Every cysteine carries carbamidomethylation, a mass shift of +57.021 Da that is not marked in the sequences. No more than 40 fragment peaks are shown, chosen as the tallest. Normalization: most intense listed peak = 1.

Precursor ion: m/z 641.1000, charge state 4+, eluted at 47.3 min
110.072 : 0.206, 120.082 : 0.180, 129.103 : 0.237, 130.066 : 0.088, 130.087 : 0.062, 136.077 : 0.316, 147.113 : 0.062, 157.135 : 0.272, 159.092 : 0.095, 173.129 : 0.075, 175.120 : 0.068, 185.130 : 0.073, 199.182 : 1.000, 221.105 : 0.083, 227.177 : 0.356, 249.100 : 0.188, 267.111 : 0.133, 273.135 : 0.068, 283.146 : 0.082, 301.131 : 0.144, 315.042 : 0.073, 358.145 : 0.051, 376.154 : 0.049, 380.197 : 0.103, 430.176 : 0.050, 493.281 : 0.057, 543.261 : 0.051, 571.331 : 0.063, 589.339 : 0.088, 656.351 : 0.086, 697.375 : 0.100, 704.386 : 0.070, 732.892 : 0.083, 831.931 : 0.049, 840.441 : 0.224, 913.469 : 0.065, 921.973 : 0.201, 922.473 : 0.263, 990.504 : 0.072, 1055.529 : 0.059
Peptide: LIILEHYSQASEWAAKYIRNR
Probability: 90%
Modifications: none | Chemical formula: C117H181N33O32 | Calculated monoisotopic mass: 2560.3550 Da | Mass error: +6.2 ppm | Explained intensity: 71% | Taxon: Homo sapiens | Neutral mass: 2560.371 Da | Order taken from the database: I3-E5, S8-Q9, S11-E12, W13-N20
Peak assignments: 199.182 is a2; 227.177 is b2; 136.077 is Imm-Y; 922.473 is y15 2+ isotope; 840.441 is y14 2+; 110.072 is Imm-H; 921.973 is y15 2+; 249.100 is int(EH-H2O); 301.131 is int(HY); 267.111 is int(EH); 380.197 is int(LEH); 697.375 is y11 2+; 159.092 is Imm-W; 589.339 is y9 2+; 732.892 is y12 2+; 990.504 is y16 2+; 704.386 is y5-NH3; 273.135 is int(HY-CO); 175.120 is y1; 493.281 is int(ILEH); 543.261 is int(LEHY); 430.176 is int(EHY); 831.931 is y14-NH3 2+

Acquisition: Species of origin: Homo sapiens. The protease here was trypsin. How were the ions fragmented? By HCD.